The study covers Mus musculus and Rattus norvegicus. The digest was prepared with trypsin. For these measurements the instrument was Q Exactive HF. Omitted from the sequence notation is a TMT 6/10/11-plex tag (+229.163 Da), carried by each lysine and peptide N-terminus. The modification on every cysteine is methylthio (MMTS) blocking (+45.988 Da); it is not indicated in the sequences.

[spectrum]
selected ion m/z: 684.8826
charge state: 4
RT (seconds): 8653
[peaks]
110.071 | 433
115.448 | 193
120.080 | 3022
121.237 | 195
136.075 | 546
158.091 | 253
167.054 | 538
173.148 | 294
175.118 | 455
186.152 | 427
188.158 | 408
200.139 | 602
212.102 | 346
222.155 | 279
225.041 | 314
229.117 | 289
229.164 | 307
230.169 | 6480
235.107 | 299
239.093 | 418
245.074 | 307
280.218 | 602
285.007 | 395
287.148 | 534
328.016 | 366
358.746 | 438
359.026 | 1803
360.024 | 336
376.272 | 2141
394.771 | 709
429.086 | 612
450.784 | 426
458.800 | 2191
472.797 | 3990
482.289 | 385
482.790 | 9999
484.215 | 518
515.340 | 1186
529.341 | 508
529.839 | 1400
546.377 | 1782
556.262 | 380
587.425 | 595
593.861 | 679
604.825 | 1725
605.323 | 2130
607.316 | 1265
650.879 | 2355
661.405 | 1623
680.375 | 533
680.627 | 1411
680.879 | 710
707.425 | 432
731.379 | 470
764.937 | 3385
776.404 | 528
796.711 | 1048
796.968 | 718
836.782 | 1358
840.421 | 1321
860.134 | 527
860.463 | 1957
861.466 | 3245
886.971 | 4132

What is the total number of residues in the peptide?
The peptide has 18 residues.

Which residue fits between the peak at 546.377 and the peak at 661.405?
The gap is 115.028, which matches aspartate (D), residue mass 115.027.

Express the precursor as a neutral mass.
Take the m/z, subtract 1.00728, multiply what remains by 4, and you get 2735.501 Da.

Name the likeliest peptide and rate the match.
1) KAGTQIENIDEDFRDGLK	0.99

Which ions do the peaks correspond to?
376.272 = y1 +K, 546.377 = y3 +GL, 661.405 = y4 +D, 482.790 = y6^2+ +FR, 604.825 = y8^2+ +ED, 840.421 = y12^2+, 587.425 = b1 +K, 472.797 = b5^2+, 529.341 = b6^2+ +I, 593.861 = b7^2+ +E, 650.879 = b8^2+ +N, 707.425 = b9^2+ +I, 764.937 = b10^2+ +D, 886.971 = b12^2+ +ED, 680.375 = precursor-H2O^4+, 680.627 = precursor-NH3^4+, 229.117 = int ID, 245.074 = int DE, 120.080 = Imm-F, 230.169 = tag ion, 605.323 = y8^2+ isotope, 680.879 = precursor-NH3^4+ isotope

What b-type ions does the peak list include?
b1, b5, b6, b7, b8, b9, b10 and b12.

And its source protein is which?
Alpha-actinin-4 (Actn4, P57780, Mus musculus), residues 67 to 84 (not unique: other genes encoding it, 1).